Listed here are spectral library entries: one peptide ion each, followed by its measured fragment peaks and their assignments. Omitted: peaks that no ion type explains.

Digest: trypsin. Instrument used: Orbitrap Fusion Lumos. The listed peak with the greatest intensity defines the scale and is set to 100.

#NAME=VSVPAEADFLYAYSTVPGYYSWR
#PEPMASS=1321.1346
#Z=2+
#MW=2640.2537
|m/z|Height|Annotation|
|-----|-----|-----|
|169.0964|11|b2-H2O+|
|175.1187|11|y1+|
|268.1660|5|b3-H2O+|
|298.1393|27|internal-PAE|
|361.1950|6|y2+|
|369.1779|25|internal-PAEA|
|448.2299|6|y3+|
|484.2040|42|internal-PAEAD|
|611.2861|8|y4+|
|631.2686|16|internal-PAEADF|
|911.4000|11|y7-NH3+|
|928.4299|100|y7+|
|1027.5021|12|y8+|
|1128.5433|13|y9+|
|1215.5779|34|y10+|
|1378.6425|33|y11+|
|1449.6812|32|y12+|
|1612.7394|57|y13+|
|1725.8057|14|y14+|
|1872.8838|10|y15+|
Probability correct: 99%